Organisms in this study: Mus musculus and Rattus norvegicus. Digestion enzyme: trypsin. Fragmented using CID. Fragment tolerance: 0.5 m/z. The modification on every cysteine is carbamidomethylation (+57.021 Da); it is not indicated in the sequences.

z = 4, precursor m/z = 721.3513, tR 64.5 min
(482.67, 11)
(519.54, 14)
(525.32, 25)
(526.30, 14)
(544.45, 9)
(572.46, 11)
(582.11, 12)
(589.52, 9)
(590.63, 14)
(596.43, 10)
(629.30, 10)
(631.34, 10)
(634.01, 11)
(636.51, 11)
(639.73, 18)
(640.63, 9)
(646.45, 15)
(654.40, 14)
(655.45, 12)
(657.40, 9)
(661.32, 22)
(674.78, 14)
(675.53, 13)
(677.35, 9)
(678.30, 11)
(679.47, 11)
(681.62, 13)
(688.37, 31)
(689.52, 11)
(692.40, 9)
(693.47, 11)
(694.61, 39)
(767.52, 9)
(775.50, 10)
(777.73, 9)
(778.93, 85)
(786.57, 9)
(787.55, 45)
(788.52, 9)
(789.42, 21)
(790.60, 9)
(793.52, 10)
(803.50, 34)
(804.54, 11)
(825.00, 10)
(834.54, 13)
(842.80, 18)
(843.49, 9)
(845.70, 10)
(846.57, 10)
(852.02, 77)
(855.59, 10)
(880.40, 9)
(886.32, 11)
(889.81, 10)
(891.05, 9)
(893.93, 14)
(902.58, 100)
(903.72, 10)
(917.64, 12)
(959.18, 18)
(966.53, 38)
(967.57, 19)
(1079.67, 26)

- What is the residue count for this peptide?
  A total of 24 residues.

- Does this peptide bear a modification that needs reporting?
  No reportable modification.

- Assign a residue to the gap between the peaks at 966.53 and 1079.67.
  The separation is 113.14, consistent with leucine or isoleucine (L/I) at residue mass 113.08.

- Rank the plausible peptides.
  KLEFDGLYITEQPSEDDIKGQWDR
Match probability: 0.99

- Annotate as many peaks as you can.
  902.58	y7 or y15++
852.02	y14++
787.55	y13++
966.53	b8
803.50	b7
1079.67	b9
661.32	y5
789.42	y6
967.57	b8 M+1
959.18	y16++
804.54	b7 M+1
790.60	y6 M+1

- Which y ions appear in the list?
  y5, y6, y13, y14 and y16.

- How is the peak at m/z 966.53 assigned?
  m/z 966.53 is due to b8, that is, the first 8 residues (KLEFDGLY), charge 1+.

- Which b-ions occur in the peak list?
  b7, b8 and b9.